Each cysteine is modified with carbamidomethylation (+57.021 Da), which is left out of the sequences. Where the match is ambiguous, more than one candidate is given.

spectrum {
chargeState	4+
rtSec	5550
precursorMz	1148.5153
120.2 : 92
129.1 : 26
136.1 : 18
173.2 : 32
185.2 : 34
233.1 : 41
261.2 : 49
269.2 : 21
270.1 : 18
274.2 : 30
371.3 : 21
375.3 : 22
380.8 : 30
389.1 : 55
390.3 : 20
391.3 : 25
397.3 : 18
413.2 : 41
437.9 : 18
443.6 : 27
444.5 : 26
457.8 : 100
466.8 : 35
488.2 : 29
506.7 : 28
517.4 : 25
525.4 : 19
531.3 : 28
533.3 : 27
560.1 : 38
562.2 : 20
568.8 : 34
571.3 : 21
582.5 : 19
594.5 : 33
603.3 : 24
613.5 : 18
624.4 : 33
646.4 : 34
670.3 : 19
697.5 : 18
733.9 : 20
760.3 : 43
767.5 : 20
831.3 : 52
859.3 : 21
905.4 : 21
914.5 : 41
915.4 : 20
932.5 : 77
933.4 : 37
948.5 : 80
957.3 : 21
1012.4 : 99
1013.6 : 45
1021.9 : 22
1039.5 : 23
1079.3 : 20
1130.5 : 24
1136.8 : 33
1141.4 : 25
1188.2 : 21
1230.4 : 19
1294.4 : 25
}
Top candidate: M[Oxidation]RNDINATFGSAPSIDLYNNYHPEYFAFGGAEPYQM[Oxidation]NESK (very likely)
Elemental formula: C203H288N52O67S2; Precursor error: +3.3 ppm; Intensity explained: 39%; Bond coverage: 10 of 39; Stretches of unproven order: M1-D4, F9-G10, S11-A12, P13-A31, P33-Q35, M36-K40
Peaks accounted for: 1012.4 = y8 | 120.2 = F immonium | 932.5 = b8 | 831.3 = b7 | 760.3 = b6 | 914.5 = b8-H2O | 933.4 = b8 iso1 | 466.8 = b8^2+ | 646.4 = b5 | 568.8 = b10^2+ | 1136.8 = b10 | 624.4 = y5 | 380.8 = b6^2+ | 506.7 = y8^2+ | 533.3 = b4 | 129.1 = y1-H2O | 1141.4 = y9 | 1294.4 = b12 | 571.3 = y9^2+ | 136.1 = Y immonium

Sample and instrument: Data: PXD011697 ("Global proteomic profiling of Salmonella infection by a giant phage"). The biological material was derived from Salmonella phage SPN3US. The sample: material: cells; medium: M9CA medium with glucose. The digestion used trypsin. Acquisition was done on Orbitrap Fusion Lumos. Fragments were measured at unit resolution, so match them within 0.5 m/z.